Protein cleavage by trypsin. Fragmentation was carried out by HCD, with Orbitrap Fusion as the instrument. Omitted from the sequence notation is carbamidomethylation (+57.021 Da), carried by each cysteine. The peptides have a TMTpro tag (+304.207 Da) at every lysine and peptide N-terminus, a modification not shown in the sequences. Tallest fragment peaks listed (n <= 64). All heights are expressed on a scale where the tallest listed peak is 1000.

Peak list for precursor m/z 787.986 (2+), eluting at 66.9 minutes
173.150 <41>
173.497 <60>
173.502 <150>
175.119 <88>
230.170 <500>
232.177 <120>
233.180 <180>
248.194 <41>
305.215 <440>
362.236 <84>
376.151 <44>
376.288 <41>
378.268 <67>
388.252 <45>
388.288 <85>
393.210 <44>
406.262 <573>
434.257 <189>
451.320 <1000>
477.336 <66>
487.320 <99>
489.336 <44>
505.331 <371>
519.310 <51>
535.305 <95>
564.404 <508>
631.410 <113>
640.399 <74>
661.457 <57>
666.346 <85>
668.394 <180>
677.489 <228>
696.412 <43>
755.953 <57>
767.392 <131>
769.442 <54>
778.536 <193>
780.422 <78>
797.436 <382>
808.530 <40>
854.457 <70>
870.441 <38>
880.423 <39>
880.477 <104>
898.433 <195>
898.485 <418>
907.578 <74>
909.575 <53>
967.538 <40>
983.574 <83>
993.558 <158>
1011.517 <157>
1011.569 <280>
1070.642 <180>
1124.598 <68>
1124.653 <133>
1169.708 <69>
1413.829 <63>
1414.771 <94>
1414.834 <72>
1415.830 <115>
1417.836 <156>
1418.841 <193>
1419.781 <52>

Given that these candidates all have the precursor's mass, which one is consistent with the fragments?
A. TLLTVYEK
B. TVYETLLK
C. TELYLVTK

Candidate B, TVYETLLK.

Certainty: almost certain, 99%
Identified fragments:
451.32	y(1)
406.26	b(1)
564.40	y(2)
305.22	whole tag
898.49	b(5)
797.44	b(4)
505.33	b(2)
1011.57	b(6)
677.49	y(3)
778.54	y(4)
668.39	b(3)
1070.64	y(6)
993.56	b(6)-18
1124.65	b(7)
880.48	b(5)-18
487.32	b(2)-18
983.57	a(6)
640.40	a(3)
907.58	y(5)
1169.71	y(7)
378.27	a(1)
477.34	a(2)
769.44	a(4)